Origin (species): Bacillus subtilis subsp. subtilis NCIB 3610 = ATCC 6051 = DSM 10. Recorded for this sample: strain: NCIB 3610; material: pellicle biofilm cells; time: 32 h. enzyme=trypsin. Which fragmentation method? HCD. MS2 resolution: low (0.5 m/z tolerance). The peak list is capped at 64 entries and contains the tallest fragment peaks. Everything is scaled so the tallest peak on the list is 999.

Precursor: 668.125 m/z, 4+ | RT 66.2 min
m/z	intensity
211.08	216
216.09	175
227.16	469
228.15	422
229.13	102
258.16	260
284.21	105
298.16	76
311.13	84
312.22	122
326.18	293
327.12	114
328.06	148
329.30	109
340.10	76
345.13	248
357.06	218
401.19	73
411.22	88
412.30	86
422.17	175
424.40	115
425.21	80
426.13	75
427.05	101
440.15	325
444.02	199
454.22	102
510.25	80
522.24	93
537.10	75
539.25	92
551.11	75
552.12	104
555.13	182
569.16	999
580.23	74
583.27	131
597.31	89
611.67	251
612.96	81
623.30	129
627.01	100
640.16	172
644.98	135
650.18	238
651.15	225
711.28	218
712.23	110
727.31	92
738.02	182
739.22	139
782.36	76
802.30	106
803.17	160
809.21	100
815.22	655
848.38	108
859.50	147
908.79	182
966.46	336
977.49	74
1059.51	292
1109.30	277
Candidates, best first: {"VQPEVWDVLESVIK[+70.0419]EHPVLLNR": 0.85}
Modified residues: butyrylation on K14
Molecular formula: C123H197N31O35
Bond coverage: 10 of 21
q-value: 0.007
Taxon: Bacillus subtilis
Precursor neutral mass: 2668.471 Da
Ion assignments: 211.08 [b2-17], 258.16 [y4^2], 454.22 [b4], 597.31 [y5-17], 738.02 [y12^2], 815.22 [y20^3], 848.38 [y7], 859.50 [y14^2], 908.79 [y15^2], 966.46 [y16^2], 977.49 [y8], 1059.51 [y17^2]